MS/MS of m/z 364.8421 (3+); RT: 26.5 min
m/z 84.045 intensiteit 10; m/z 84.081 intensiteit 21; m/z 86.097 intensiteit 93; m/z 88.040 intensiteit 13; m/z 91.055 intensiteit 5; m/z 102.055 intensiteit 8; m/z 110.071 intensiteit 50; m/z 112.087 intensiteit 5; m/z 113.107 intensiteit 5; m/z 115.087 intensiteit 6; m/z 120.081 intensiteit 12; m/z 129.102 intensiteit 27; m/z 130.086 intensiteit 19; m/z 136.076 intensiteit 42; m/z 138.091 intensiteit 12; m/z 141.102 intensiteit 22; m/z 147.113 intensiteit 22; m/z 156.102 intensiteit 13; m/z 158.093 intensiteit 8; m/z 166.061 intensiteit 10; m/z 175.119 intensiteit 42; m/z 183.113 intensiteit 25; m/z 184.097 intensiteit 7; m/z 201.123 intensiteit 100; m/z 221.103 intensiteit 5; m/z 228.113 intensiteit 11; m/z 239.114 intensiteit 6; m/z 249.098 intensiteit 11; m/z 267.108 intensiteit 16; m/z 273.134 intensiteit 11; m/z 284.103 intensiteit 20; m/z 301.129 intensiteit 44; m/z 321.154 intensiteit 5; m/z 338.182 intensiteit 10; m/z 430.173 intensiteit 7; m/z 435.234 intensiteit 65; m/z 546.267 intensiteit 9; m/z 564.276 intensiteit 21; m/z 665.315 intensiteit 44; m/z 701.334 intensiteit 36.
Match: DLYHEPYR
Conf.: 0.99
Modifications: none; Molecular formula: C50H69N13O15; Precursor error: +0.8 ppm; Bonds covered: 5 of 7; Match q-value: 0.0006; Protein match: Homoserine kinase (thrB, A0A0B6AH33); Residues: 222-229; Measured neutral mass: 1091.504 Da; Order not fixed by the main ion series: D1-Y3
Peaks accounted for: immonium E-H2O = 84.045, immonium L/I = 86.097, a_1 = 88.040, immonium E = 102.055, immonium H = 110.071, immonium R-NH3 = 112.087, immonium Y = 136.076, y_1-NH3 = 158.093, y_1 = 175.119, a_2 = 201.123, int HE-CO = 239.114, int HE-H2O = 249.098, int HE = 267.108, int YH-CO = 273.134, int YH = 301.129, y_2-NH3 = 321.154, y_2 = 338.182, int YHE = 430.173, y_3 = 435.234, y_4-H2O = 546.267, y_4 = 564.276, y_5 = 701.334

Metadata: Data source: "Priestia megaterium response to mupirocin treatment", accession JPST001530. Material from Priestia megaterium NBRC 15308 = ATCC 14581 was analysed. Experimental condition: strain: NBRC 15308 (ATCC 14581). Proteins were proteolysed with trypsin. For these measurements the instrument was Q Exactive.